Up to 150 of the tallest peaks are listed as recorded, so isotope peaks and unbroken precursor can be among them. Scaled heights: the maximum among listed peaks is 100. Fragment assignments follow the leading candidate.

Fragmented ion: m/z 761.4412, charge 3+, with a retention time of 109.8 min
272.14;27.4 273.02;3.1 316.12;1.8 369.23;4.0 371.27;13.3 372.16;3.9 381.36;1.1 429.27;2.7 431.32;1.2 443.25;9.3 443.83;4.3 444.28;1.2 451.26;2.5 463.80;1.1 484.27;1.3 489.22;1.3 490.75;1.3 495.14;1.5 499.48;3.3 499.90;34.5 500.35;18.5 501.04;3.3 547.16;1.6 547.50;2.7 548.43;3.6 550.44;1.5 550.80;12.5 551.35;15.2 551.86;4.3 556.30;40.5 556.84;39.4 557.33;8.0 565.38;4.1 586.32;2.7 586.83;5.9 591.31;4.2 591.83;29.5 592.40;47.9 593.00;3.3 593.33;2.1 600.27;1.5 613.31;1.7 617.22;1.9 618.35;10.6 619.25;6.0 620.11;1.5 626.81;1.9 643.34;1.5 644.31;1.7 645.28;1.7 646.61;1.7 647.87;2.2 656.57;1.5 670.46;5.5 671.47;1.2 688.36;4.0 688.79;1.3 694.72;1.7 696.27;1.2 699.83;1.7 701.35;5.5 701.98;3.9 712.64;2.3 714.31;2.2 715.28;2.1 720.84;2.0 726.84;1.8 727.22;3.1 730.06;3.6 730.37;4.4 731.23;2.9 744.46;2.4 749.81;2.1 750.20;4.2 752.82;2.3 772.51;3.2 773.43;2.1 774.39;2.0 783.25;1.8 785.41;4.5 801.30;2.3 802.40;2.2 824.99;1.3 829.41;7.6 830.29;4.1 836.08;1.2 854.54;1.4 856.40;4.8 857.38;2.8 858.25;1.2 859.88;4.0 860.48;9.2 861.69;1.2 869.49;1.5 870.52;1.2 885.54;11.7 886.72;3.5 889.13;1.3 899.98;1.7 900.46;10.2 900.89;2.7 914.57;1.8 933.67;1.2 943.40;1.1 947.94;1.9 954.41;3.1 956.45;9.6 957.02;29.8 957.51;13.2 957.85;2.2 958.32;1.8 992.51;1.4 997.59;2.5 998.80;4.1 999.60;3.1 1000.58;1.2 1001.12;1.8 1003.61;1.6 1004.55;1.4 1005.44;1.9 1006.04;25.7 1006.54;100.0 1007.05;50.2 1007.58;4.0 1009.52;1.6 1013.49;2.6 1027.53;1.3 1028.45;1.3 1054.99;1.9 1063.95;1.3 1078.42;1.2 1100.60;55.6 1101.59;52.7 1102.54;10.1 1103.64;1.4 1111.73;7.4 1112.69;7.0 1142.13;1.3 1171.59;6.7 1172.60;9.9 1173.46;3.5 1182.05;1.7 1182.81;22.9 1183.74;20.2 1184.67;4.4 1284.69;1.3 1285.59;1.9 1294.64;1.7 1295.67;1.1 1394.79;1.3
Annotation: 272.14 [y2] | 371.27 [y3] | 372.16 [y3 M+1] | 443.25 [b6(2+)] | 499.90 [b7(2+)] | 550.80 [y10(2+)] | 556.30 [b8(2+)] | 586.32 [y11(2+)] | 591.83 [b9(2+)] | 618.35 [b3] | 670.46 [y6] | 671.47 [y6 M+1] | 772.51 [b5] | 773.43 [b5 M+1] | 785.41 [y7] | 856.40 [y8] | 857.38 [y8 M+1] | 885.54 [b6] | 886.72 [b6 M+1] | 900.46 [b15(2+)] | 957.02 [b16(2+)] | 1006.54 [b17(2+)] | 1100.60 [y10] | 1111.73 [b8] | 1171.59 [y11] | 1182.81 [b9] | 1183.74 [b9 M+1]
Proposed peptide: (tmtpro)-AELPGLLLAPFADGELVPR
Estimated probability: 99%
Mods: a TMTpro tag on the N-terminus
Intensity explained: 46%
Bond coverage: 12 of 18
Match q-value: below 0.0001
Source protein: Carboxylic ester hydrolase (KY5_5583, A0A291QFX4)
Position in protein: 282-300
Organism: Streptomyces formicae
Measured neutral mass: 2281.302 Da
Order taken from the database: A1-L3, P4-G5, P10-F11, G14-E15, P18-R19

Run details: The sample material stems from Streptomyces formicae. Sample conditions: material: whole-cell biomass; medium: SFM agar; time: 5 days growth. Protease for the digest: trypsin. Spectra from Orbitrap Eclipse, fragmentation method CID. Expect fragment mass errors of up to 0.5 m/z.